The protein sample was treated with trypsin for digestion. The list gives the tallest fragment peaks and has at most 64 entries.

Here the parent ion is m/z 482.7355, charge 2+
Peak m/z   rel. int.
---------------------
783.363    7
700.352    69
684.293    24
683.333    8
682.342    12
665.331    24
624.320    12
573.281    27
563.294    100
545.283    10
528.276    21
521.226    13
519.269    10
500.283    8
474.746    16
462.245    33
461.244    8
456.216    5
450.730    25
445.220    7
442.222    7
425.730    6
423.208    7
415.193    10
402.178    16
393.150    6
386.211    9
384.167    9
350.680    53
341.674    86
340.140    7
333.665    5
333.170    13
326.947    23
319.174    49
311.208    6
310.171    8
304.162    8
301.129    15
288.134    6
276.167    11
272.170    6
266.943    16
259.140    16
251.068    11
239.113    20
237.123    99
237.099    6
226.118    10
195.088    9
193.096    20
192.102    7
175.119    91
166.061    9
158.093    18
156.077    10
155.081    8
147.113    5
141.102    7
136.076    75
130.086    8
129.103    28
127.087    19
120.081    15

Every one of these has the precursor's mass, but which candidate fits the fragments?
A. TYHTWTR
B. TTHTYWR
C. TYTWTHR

Option A. Matched b and y ions: 7 for A, 1 for B and 3 for C.

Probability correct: 99%
Fragment assignments: 175.119 y1; 276.167 y2; 462.245 y3; 563.294 y4; 700.352 y5; 350.680 y5^2+; 402.178 b3; 158.093 y1-NH3; 259.140 y2-NH3; 445.220 y3-NH3; 545.283 y4-H2O; 682.342 y5-H2O; 341.674 y5-H2O^2+; 423.208 y6-H2O^2+; 384.167 b3-H2O; 237.123 a2; 239.113 internal HT; 288.134 internal TW; 301.129 internal YH; 136.076 imm Y